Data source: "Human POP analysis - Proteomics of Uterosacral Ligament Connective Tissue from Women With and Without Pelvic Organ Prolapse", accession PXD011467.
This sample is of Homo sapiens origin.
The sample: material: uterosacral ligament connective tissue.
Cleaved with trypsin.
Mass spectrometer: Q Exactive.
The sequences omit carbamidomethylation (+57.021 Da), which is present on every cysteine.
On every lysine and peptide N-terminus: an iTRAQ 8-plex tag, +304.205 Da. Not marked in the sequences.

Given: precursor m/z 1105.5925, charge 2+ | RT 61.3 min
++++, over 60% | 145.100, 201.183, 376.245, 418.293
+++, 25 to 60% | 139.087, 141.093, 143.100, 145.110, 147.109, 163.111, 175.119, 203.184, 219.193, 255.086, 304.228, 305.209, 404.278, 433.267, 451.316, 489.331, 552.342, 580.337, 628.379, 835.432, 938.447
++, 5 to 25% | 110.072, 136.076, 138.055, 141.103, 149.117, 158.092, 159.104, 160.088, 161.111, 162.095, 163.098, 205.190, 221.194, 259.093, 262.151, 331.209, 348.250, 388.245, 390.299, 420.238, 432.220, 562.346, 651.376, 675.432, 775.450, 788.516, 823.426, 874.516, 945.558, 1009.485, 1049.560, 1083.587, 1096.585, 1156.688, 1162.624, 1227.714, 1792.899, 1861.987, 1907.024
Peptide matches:
  LATQSNEITIPVTFESR (fairly high)
Elemental formula: C90[13C]7H160N25[15N]O32
Calculated monoisotopic mass: 2209.1897 Da
Error: -8.7 ppm
Intensity explained: 21%
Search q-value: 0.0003
Protein match: Heat shock protein beta-1 (HSPB1, P04792)
Location: 172-188
Taxon: Homo sapiens
Interpreted peaks:
418.29 → b1
305.21 → intact tag
835.43 → y7
175.12 → y1
489.33 → b2
262.15 → y2
1096.59 → parent-H2O++
390.30 → a1
1049.56 → y9
1792.90 → y16
1162.62 → y10
158.09 → y1-NH3